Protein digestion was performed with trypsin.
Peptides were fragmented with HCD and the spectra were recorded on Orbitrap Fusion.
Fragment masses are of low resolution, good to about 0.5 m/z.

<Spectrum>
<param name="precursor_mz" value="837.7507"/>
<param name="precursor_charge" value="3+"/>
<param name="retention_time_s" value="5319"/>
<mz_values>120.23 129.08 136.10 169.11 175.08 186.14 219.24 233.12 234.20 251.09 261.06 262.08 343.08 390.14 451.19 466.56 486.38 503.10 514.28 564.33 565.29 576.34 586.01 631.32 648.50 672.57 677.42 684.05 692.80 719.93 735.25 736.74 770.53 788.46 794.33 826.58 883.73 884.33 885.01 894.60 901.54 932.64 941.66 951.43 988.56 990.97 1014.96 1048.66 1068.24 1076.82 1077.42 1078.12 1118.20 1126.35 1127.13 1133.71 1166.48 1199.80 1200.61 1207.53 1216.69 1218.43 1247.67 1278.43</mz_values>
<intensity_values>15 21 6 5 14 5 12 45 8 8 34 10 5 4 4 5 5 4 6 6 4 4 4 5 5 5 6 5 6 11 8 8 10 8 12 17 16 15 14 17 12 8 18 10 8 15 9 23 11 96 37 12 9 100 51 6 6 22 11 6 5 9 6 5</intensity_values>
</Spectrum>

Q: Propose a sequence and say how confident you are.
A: IFVGNVDDRTTQEEITELFER
P(correct): 99%

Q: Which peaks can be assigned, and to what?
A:
mz,ion
120.23,immonium F
175.08,y1
233.12,a2
261.06,b2
451.19,y3
514.28,b5-NH3
564.33,y4
794.33,y6
826.58,y13 2+
883.73,y14 2+
941.66,y15 2+
988.56,a9
990.97,y16 2+
1076.82,y18 2+
1126.35,y19 2+
1199.80,y20 2+
1218.43,b11